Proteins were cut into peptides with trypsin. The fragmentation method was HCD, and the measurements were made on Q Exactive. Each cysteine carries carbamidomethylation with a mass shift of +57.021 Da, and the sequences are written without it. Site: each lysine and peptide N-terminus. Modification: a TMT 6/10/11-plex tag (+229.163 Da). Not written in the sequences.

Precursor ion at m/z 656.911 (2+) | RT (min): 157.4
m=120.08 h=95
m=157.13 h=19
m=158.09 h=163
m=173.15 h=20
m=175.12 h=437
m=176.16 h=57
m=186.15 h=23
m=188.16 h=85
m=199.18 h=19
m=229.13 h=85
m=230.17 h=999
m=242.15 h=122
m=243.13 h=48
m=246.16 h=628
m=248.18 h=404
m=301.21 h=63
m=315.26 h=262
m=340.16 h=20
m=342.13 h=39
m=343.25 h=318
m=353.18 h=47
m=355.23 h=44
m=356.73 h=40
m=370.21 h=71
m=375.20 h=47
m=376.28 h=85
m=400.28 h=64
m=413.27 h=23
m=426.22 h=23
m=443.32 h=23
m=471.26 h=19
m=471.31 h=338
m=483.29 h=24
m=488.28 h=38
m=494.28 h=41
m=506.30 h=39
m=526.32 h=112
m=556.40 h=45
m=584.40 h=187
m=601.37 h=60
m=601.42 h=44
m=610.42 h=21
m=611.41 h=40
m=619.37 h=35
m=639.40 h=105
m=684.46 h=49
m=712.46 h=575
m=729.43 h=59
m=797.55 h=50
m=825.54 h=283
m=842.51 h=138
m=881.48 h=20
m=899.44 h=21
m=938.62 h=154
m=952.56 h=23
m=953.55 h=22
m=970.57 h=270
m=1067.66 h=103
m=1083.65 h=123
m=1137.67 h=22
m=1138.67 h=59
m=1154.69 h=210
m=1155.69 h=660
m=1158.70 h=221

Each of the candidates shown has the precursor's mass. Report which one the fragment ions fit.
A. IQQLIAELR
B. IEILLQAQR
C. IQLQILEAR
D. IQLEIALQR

IQLQILEAR, listed as C. Tally of matched b and y ions: 9 for A, 3 for B, 15 for C and 7 for D.

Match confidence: 0.99
Peak identities:
158.09: y1-NH3
175.12: y1
229.13: y2-NH3
230.17: whole tag
242.15: int. QL
243.13: int. LE
246.16: y2
315.26: a1
343.25: b1
355.23: int. LQI
370.21: int. QLQ
375.20: y3
443.32: a2
471.26: y4-NH3
471.31: b2
483.29: int. QLQI
488.28: y4
556.40: a3
584.40: b3
601.37: y5
684.46: a4
712.46: b4
729.43: y6
797.55: a5
825.54: b5
842.51: y7
938.62: b6
952.56: y8-H2O
953.55: y8-NH3
970.57: y8
1067.66: b7